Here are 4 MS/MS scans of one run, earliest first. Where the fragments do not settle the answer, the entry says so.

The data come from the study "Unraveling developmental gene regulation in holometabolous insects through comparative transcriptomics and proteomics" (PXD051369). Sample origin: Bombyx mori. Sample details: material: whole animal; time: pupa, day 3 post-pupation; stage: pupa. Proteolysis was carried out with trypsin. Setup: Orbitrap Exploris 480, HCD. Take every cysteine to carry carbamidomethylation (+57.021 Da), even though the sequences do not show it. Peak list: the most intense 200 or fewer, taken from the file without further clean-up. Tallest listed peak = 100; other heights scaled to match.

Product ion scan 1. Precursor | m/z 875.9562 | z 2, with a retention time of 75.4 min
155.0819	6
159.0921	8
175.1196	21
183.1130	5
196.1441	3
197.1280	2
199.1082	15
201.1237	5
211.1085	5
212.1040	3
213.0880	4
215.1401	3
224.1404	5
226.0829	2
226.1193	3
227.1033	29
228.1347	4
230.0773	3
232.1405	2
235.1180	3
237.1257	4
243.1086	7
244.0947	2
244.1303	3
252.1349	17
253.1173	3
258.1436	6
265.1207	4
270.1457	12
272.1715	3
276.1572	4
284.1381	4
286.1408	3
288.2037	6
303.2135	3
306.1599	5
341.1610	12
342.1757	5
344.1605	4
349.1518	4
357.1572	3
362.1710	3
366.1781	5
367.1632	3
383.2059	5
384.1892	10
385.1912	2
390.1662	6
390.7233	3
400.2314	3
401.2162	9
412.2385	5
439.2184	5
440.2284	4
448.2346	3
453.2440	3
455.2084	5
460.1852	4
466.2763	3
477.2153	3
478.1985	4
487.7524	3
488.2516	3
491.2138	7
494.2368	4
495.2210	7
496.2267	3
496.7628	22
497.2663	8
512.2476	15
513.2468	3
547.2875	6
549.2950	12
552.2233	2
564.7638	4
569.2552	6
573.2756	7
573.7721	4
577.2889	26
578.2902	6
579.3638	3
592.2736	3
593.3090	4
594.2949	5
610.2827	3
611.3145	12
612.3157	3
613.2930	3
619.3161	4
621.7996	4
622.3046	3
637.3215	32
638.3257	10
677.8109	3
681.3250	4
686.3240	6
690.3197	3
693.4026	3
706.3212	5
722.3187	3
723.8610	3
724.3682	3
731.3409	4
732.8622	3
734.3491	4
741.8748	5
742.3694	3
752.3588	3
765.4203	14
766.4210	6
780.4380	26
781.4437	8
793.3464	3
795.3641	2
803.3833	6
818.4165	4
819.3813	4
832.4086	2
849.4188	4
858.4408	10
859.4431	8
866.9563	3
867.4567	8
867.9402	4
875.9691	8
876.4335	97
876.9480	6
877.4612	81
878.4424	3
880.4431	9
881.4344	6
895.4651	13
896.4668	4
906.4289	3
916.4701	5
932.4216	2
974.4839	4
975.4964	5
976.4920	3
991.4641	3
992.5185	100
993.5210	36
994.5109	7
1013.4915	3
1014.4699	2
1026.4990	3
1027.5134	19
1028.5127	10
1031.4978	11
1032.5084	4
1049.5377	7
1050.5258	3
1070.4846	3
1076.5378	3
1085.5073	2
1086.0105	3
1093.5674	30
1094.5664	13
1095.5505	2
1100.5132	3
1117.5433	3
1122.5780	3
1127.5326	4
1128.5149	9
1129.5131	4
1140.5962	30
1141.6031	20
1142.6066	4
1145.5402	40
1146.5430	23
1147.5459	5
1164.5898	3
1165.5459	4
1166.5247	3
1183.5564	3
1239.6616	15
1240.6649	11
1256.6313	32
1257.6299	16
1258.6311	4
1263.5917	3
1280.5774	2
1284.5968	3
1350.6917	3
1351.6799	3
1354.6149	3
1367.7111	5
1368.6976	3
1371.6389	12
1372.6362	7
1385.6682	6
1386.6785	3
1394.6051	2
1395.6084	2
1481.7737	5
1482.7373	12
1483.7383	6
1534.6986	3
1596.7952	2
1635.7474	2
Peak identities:
| m/z | ion |
|---|---|
| 276.1572 | y_2+ +EK |
| 439.2184 | y_3+ +Y |
| 637.3215 | y_5+ +PT |
| 765.4203 | y_6+ +K |
| 880.4431 | y_7+ +D |
| 1027.5134 | y_8+ +F |
| 1140.5962 | y_9+ +L |
| 1239.6616 | y_10+ +V |
| 1367.7111 | y_11+ +Q |
| 1481.7737 | y_12+ +N |
| 270.1457 | b_2+ +(+42.01)-LN |
| 384.1892 | b_3+ +N |
| 512.2476 | b_4+ +Q |
| 611.3145 | b_5+ +V |
| 258.1436 | y_2-H2O+ |
| 619.3161 | y_5-H2O+ |
| 1122.5780 | y_9-H2O+ |
| 1350.6917 | y_11-NH3+ |
| 252.1349 | b_2-H2O+ |
| 253.1173 | b_2-NH3+ |
| 366.1781 | b_3-H2O+ |
| 367.1632 | b_3-NH3+ |
| 494.2368 | b_4-H2O+ |
| 495.2210 | b_4-NH3+ |
| 593.3090 | b_5-H2O+ |
| 594.2949 | b_5-NH3+ |
| 866.9563 | prec-H2O++ |
| 342.1757 | NQV internal |
| 344.1605 | PTY-H2O internal |
| 362.1710 | PTY internal |
| 488.2516 | FDKP internal |
| 491.2138 | PTYE internal |
| 385.1912 | b_3+ 13C |
| 496.2267 | b_4-NH3+ 13C |
| 513.2468 | b_4+ 13C |
| 612.3157 | b_5+ 13C |
| 638.3257 | y_5+ 13C |
| 766.4210 | y_6+ 13C |
| 1028.5127 | y_8+ 13C |
| 1141.6031 | y_9+ 13C |
| 1142.6066 | y_9+ 13C2 |
| 1240.6649 | y_10+ 13C |
Call: (+42.01)-LNNQVLFDKPTYEK
Confidence: 0.50

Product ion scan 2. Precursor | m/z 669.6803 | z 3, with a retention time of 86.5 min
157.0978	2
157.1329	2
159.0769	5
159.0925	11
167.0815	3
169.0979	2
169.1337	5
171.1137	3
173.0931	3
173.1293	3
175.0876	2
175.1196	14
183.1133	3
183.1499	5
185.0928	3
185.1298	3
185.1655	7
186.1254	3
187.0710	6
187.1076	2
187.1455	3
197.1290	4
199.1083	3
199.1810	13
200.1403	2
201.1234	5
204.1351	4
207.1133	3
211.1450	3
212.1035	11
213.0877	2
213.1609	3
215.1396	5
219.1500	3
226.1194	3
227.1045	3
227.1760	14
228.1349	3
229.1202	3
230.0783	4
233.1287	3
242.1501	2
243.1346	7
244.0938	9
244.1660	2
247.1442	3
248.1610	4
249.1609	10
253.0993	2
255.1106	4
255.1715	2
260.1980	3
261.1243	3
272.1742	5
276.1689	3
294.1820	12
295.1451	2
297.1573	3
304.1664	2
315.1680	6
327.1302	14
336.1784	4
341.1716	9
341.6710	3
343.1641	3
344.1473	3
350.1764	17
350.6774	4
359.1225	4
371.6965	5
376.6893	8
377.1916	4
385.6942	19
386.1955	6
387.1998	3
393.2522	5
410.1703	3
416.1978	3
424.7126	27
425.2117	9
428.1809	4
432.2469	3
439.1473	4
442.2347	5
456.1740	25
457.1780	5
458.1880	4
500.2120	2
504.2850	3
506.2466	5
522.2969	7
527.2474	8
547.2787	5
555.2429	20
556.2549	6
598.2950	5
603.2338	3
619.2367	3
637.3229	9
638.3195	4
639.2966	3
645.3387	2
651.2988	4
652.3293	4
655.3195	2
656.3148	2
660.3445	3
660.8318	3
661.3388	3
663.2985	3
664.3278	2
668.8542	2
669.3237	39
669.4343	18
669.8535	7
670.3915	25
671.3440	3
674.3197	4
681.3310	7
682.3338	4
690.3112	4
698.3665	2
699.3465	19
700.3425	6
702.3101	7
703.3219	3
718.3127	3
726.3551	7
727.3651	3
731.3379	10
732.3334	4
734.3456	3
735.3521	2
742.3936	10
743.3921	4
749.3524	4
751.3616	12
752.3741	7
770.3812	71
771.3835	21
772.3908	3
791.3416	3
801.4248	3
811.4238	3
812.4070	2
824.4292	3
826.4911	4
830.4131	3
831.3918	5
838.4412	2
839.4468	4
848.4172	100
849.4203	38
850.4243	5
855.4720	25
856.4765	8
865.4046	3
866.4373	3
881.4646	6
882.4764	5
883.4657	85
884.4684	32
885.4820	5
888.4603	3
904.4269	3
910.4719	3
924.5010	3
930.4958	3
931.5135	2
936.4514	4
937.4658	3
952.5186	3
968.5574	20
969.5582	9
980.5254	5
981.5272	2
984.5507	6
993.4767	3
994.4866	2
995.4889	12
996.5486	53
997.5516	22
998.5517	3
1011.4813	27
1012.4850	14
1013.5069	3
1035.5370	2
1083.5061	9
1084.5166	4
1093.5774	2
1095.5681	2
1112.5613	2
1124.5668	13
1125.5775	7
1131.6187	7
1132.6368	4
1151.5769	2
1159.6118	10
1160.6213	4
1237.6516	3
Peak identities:
| m/z | ion |
|---|---|
| 294.1820 | y_2+ +FK |
| 393.2522 | y_3+ +V |
| 197.1290 | y_3++ |
| 522.2969 | y_4+ +E |
| 637.3229 | y_5+ +D |
| 751.3616 | y_6+ +N |
| 848.4172 | y_7+ +P |
| 424.7126 | y_7++ |
| 1011.4813 | y_8+ +Y |
| 506.2466 | y_8++ |
| 1124.5668 | y_9+ +L |
| 1237.6516 | y_10+ +I |
| 598.2950 | b_5+ |
| 699.3465 | b_6+ +T |
| 350.1764 | b_6++ |
| 770.3812 | b_7+ +A |
| 385.6942 | b_7++ |
| 883.4657 | b_8+ +I |
| 442.2347 | b_8++ |
| 996.5486 | b_9+ +L |
| 1159.6118 | b_10+ +Y |
| 276.1689 | y_2-H2O+ |
| 504.2850 | y_4-H2O+ |
| 734.3456 | y_6-NH3+ |
| 830.4131 | y_7-H2O+ |
| 831.3918 | y_7-NH3+ |
| 416.1978 | y_7-NH3++ |
| 993.4767 | y_8-H2O+ |
| 213.0877 | b_2-H2O+ |
| 681.3310 | b_6-H2O+ |
| 341.1716 | b_6-H2O++ |
| 752.3741 | b_7-H2O+ |
| 376.6893 | b_7-H2O++ |
| 866.4373 | b_8-NH3+ |
| 671.3440 | a_6+ |
| 855.4720 | a_8+ |
| 968.5574 | a_9+ |
| 1131.6187 | a_10+ |
| 157.1329 | AI-CO internal |
| 173.0931 | TA internal |
| 185.1298 | AI internal |
| 199.1810 | IL-CO internal |
| 201.1234 | EV-CO internal |
| 212.1035 | PN internal |
| 219.1500 | VF-CO internal |
| 227.1760 | IL internal |
| 229.1202 | EV internal |
| 230.0783 | ND internal |
| 233.1287 | YP-CO internal |
| 247.1442 | VF internal |
| 261.1243 | YP internal |
| 327.1302 | PND internal |
| 344.1473 | DEV internal |
| 359.1225 | NDE internal |
| 456.1740 | PNDE internal |
| 458.1880 | NDEV internal |
| 555.2429 | PNDEV internal |
| 702.3101 | PNDEVF internal |
| 341.6710 | b_6-H2O++ 13C |
| 350.6774 | b_6++ 13C |
| 377.1916 | b_7-H2O++ 13C |
| 386.1955 | b_7++ 13C |
| 425.2117 | y_7++ 13C |
| 457.1780 | PNDE internal 13C |
| 682.3338 | b_6-H2O+ 13C |
| 735.3521 | y_6-NH3+ 13C |
| 771.3835 | b_7+ 13C |
| 772.3908 | b_7+ 13C2 |
| 849.4203 | y_7+ 13C |
| 850.4243 | y_7+ 13C2 |
| 856.4765 | a_8+ 13C |
| 884.4684 | b_8+ 13C |
| 969.5582 | a_9+ 13C |
| 994.4866 | y_8-H2O+ 13C |
| 997.5516 | b_9+ 13C |
| 998.5517 | b_9+ 13C2 |
| 1012.4850 | y_8+ 13C |
| 1125.5775 | y_9+ 13C |
| 1160.6213 | b_10+ 13C |
Call: (+42.01)-TSRPNTAILYPNDEVFK
Confidence: 0.80

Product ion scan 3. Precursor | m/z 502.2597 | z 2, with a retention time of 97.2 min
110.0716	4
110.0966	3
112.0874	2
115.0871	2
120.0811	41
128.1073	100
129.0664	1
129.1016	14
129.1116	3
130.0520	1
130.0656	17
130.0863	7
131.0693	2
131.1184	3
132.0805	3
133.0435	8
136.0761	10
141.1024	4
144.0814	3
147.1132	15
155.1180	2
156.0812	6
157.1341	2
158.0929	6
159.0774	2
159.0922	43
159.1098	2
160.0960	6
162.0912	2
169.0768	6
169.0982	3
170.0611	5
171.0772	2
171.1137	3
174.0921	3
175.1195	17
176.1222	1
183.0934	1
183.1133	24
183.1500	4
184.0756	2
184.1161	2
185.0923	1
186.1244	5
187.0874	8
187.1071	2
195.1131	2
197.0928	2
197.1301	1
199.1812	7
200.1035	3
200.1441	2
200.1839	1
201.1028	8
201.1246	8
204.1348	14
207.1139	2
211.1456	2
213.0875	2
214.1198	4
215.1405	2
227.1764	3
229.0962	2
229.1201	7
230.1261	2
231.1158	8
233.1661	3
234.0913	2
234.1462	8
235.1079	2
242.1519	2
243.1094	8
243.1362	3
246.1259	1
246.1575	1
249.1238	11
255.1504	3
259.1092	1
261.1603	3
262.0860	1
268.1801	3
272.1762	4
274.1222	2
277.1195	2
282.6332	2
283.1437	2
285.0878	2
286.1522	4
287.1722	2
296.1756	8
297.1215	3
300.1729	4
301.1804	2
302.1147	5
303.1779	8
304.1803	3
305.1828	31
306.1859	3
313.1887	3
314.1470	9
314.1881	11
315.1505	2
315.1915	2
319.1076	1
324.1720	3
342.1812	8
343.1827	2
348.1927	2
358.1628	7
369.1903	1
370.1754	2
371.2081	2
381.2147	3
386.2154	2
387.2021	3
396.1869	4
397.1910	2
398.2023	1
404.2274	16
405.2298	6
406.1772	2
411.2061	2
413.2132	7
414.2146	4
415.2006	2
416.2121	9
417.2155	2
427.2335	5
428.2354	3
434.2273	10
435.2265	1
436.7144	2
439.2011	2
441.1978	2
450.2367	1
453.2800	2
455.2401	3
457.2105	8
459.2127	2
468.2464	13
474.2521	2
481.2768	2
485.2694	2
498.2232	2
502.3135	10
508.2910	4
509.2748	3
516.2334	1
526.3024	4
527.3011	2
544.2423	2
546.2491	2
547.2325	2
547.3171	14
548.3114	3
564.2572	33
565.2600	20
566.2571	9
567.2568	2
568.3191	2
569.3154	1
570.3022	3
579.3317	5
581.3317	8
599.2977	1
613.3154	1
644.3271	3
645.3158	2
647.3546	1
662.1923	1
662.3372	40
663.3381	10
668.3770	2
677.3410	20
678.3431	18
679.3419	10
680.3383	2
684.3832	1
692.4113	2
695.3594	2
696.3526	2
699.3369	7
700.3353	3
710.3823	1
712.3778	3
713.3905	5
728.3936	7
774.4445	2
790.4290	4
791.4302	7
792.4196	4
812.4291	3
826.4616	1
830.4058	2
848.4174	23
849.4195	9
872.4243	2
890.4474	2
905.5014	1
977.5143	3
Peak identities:
| m/z | ion |
|---|---|
| 147.1132 | y_1+ +K |
| 204.1348 | y_2+ +G |
| 305.1828 | y_3+ +T |
| 434.2273 | y_4+ +E |
| 662.3372 | y_6+ +DL |
| 848.4174 | y_7+ +W |
| 342.1812 | b_2+ +(+42.01)-LW |
| 457.2105 | b_3+ +D |
| 699.3369 | b_5+ +LE |
| 129.1016 | y_1-H2O+ |
| 130.0863 | y_1-NH3+ |
| 186.1244 | y_2-H2O+ |
| 187.1071 | y_2-NH3+ |
| 287.1722 | y_3-H2O+ |
| 416.2121 | y_4-H2O+ |
| 644.3271 | y_6-H2O+ |
| 645.3158 | y_6-NH3+ |
| 830.4058 | y_7-H2O+ |
| 324.1720 | b_2-H2O+ |
| 439.2011 | b_3-H2O+ |
| 128.1073 | a_1+ |
| 314.1881 | a_2+ |
| 358.1628 | DLE internal |
| 415.2006 | WDL internal |
| 459.2127 | DLET internal |
| 544.2423 | WDLE internal |
| 159.0922 | immonium W |
| 129.1116 | a_1+ 13C |
| 160.0960 | immonium W 13C |
| 306.1859 | y_3+ 13C |
| 315.1915 | a_2+ 13C |
| 343.1827 | b_2+ 13C |
| 417.2155 | y_4-H2O+ 13C |
| 435.2265 | y_4+ 13C |
| 663.3381 | y_6+ 13C |
| 700.3353 | b_5+ 13C |
| 849.4195 | y_7+ 13C |
Call: (+42.01)-LWDLETGK
Confidence: 0.85
Molecular formula: C46H70N10O15 | Monoisotopic mass: 1002.5022 Da | Matched intensity: 36%

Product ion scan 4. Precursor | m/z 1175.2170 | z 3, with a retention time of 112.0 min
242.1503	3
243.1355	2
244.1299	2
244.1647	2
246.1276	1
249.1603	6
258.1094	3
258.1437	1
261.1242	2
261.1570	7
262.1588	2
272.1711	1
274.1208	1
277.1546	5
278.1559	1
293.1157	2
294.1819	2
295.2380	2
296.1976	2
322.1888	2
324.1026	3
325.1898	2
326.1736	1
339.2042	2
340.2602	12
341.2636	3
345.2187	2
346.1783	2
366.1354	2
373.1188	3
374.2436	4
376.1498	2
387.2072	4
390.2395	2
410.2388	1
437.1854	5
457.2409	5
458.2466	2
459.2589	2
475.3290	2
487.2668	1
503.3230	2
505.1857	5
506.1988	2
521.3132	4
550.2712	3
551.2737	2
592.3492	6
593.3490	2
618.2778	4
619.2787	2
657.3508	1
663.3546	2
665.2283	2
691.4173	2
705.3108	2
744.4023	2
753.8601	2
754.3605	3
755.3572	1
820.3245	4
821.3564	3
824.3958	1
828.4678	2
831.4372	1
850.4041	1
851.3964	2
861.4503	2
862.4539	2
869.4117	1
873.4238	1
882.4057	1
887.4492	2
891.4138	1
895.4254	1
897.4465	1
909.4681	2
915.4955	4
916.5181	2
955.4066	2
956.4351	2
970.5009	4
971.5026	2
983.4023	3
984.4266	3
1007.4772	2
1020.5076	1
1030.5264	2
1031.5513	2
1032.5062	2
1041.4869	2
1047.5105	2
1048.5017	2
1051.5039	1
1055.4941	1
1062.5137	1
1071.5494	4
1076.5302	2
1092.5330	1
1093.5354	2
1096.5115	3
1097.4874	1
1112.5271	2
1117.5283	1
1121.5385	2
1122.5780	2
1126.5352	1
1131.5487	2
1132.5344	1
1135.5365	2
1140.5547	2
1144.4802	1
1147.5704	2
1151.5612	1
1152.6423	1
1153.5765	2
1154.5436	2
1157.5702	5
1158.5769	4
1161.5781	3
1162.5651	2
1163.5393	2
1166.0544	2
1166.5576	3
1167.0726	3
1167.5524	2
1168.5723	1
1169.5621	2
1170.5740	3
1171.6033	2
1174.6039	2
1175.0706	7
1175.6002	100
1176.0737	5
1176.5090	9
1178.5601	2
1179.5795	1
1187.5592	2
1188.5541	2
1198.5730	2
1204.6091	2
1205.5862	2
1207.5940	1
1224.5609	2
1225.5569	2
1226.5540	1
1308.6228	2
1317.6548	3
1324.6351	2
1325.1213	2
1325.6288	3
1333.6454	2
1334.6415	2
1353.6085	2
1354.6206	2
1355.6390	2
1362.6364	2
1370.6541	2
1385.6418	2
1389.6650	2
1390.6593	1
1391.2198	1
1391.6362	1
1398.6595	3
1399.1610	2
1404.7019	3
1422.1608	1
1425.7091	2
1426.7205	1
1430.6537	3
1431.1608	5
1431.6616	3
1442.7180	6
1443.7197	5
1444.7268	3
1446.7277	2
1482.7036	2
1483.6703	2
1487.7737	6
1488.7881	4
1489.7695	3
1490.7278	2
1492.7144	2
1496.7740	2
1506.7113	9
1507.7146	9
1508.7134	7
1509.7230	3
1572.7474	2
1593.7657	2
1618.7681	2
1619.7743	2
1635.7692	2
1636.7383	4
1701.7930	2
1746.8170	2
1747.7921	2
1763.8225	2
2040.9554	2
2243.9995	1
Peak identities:
| m/z | ion |
|---|---|
| 261.1570 | y_2+ +NK |
| 374.2436 | y_3+ +L |
| 521.3132 | y_4+ +F |
| 592.3492 | y_5+ +A |
| 691.4173 | y_6+ +V |
| 828.4678 | y_7+ +H |
| 915.4955 | y_8+ +S |
| 1030.5264 | y_9+ +D |
| 1161.5781 | y_10+ +M |
| 1308.6228 | y_11+ +M(+15.99) |
| 1506.7113 | y_13+ +PT |
| 753.8601 | y_13++ |
| 1635.7692 | y_14+ +E |
| 1763.8225 | y_15+ +Q |
| 882.4057 | y_15++ |
| 1121.5385 | y_19++ |
| 340.2602 | b_3+ +LLL |
| 503.3230 | b_4+ +Y |
| 663.3546 | b_5+ +C |
| 1482.7036 | b_12+ |
| 244.1299 | y_2-NH3+ |
| 1391.6362 | y_12-H2O+ |
| 1442.7180 | y_13-CH4SO+ |
| 1746.8170 | y_15-NH3+ |
| 873.4238 | y_15-H2O++ |
| 1112.5271 | y_19-H2O++ |
| 1169.5621 | y_20-NH3++ |
| 1020.5076 | b_8-H2O+ |
| 475.3290 | a_4+ |
| 1168.5723 | prec-H2O+++ |
| 373.1188 | CPD internal |
| 376.1498 | PDY internal |
| 390.2395 | LLY internal |
| 437.1854 | LYC internal |
| 550.2712 | LLYC internal |
| 618.2778 | PDYEL internal |
| 705.3108 | PDYELS internal |
| 262.1588 | y_2+ 13C |
| 341.2636 | b_3+ 13C |
| 551.2737 | LLYC internal 13C |
| 593.3490 | y_5+ 13C |
| 619.2787 | PDYEL internal 13C |
| 754.3605 | y_13++ 13C |
| 1443.7197 | y_13-CH4SO+ 13C |
| 1444.7268 | y_13-CH4SO+ 13C2 |
| 1507.7146 | y_13+ 13C |
| 1508.7134 | y_13+ 13C2 |
| 1509.7230 | y_13+ 13C3 |
Call: LLLYCPDYELSDYLQEPTM(+15.99)MDSHVAFLNK picked at isotope +2
Confidence: 0.80
Other contenders: LLLYCPDYELSDYLQ(+0.98)EPTM(+15.99)MDSHVAFLNK picked at isotope +1 [0.05]; LLLYCPDYELSDYLQEPTMM(+15.99)DSHVAFLNK picked at isotope +2 [0.05]